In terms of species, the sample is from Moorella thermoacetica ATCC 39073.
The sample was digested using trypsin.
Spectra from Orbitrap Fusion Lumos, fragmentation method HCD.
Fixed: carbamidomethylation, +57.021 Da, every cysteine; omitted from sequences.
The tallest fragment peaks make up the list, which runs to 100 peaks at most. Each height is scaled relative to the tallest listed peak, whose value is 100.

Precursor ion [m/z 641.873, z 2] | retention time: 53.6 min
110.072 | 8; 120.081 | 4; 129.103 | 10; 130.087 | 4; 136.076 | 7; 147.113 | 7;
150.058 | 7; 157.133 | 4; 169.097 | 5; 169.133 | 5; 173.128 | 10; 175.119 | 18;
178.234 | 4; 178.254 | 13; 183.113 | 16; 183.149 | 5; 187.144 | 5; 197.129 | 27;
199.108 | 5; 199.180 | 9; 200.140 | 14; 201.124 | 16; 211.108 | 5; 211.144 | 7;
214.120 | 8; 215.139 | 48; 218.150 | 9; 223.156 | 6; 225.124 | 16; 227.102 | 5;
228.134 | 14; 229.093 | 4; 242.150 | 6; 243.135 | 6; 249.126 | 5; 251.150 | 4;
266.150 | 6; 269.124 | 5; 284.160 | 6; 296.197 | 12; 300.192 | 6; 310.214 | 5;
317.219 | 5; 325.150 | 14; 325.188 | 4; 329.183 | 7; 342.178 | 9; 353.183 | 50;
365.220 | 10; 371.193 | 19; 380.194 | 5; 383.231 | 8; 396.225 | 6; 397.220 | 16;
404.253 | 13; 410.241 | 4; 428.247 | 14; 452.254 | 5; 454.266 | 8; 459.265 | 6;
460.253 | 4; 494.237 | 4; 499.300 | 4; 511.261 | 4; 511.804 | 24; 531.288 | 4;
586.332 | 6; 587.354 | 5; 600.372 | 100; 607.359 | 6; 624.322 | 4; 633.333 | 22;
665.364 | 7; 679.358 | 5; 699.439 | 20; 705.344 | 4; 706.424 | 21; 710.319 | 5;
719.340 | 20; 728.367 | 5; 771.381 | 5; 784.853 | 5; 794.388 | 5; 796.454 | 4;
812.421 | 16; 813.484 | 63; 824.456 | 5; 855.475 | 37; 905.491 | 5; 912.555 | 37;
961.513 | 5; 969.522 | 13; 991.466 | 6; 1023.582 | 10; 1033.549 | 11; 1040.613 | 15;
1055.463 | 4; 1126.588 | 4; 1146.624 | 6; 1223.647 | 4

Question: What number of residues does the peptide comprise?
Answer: Its length is 12 residues.

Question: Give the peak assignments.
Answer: 147.113 (y1), 218.150 (y2), 317.219 (y3), 404.253 (y4), 600.372 (y6), 699.439 (y7), 813.484 (y8), 912.555 (y9), 1040.613 (y10), 243.135 (b2), 371.193 (b3), 129.103 (y1-H2O), 130.087 (y1-NH3), 200.140 (y2-H2O), 201.124 (y2-NH3), 300.192 (y3-NH3), 796.454 (y8-NH3), 1023.582 (y10-NH3), 511.804 (y10-H2O 2+), 225.124 (b2-H2O), 353.183 (b3-H2O), 452.254 (b4-H2O), 665.364 (b6-H2O), 215.139 (a2), 169.133 (int(VP-CO)), 197.129 (int(VP)), 214.120 (int(VN)), 228.134 (int(QV)), 242.150 (int(IQ)), 266.150 (int(PVS-H2O)), 284.160 (int(PVS)), 296.197 (int(VPV)), 342.178 (int(QVN)), 383.231 (int(VPVS)), 410.241 (int(VNVP)), 454.266 (int(PVSVA))

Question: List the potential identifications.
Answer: EIQVNVPVSVAK
Est. probability: 99%
Could also be: none found

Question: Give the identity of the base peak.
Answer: The peak at m/z 600.372 is y6: the last 6 residues (PVSVAK), charge 1+.

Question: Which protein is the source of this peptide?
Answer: SLH domain-containing protein (Moth_2341, Q2RG12), residues 214 to 225.